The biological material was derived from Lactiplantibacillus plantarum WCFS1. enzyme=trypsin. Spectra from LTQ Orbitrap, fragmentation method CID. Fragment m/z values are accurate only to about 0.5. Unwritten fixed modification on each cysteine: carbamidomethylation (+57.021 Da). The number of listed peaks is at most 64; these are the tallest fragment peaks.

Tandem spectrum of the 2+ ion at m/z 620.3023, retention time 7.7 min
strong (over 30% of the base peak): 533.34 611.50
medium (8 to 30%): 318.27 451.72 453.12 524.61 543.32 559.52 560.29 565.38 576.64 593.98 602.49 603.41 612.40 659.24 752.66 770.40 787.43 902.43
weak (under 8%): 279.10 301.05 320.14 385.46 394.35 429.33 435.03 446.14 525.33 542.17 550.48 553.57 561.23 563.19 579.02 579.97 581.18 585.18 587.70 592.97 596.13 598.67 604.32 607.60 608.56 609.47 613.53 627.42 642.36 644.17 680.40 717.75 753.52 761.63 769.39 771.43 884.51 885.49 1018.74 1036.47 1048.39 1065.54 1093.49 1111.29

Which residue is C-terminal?
That is lysine (K).

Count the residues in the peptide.
11 residues.

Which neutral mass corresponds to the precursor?
Neutral mass: 1238.590 Da; formula: (m/z − 1.00728) × 2.

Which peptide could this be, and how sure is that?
{"SSYDQVNKNGK": "near certain"}

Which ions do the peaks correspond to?
301.05  y3-NH3
318.27  y3
320.14  b3-H2O
435.03  b4-H2O
446.14  y4
451.72  y8^2
453.12  b4
533.34  y9^2
543.32  y5-NH3
560.29  y5
561.23  y5 M+1
563.19  b5-H2O
576.64  y10^2
581.18  b5
611.50  precursor-H2O^2
642.36  y6-NH3
659.24  y6
680.40  b6
770.40  y7-NH3
771.43  y7-NH3 M+1
787.43  y7
884.51  y8-H2O
902.43  y8
1036.47  b9
1048.39  y9-NH3
1093.49  b10